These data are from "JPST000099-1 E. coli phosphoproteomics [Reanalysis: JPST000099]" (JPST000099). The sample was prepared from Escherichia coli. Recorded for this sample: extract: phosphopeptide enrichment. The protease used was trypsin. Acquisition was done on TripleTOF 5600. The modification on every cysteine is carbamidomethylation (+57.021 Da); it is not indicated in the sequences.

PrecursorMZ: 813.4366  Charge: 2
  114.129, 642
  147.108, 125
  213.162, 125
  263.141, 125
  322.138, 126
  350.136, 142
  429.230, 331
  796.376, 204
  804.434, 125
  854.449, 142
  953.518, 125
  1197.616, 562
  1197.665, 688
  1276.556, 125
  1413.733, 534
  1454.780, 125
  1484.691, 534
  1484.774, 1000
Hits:
* (+28.03)-IATDPFVGNLTFFR (low)
Fragment matches: 114.129 a1, 213.162 b2, 429.230 b4, 804.434 parent-H2O²⁺, 854.449 y7, 953.518 y8, 1197.665 y10, 1413.733 y12, 1484.774 y13